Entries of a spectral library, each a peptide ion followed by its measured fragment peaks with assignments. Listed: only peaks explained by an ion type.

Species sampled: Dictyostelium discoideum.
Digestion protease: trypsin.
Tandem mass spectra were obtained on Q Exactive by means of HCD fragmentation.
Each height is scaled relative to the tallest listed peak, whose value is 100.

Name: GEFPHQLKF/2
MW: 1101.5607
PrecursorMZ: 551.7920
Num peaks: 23
84.045 3 Imm-E-H2O
84.082 21 Imm-K-NH3
86.097 15 Imm-L/I
102.056 2 Imm-E
110.072 10 Imm-H
120.081 100 Imm-F
159.077 18 a2
166.087 8 y1
187.072 23 b2
207.124 2 int(PH-CO)
235.119 22 int(PH)
242.150 2 int(QL)
266.126 9 int(HQ)
294.183 7 y2
334.140 2 b3
336.695 5 y5^2
363.178 16 int(PHQ)
379.211 3 int(HQL)
385.224 7 y6^2
476.265 9 int(PHQL)
535.327 3 y4
672.386 6 y5
769.435 11 y6
Confidence in the match: near certain, 99%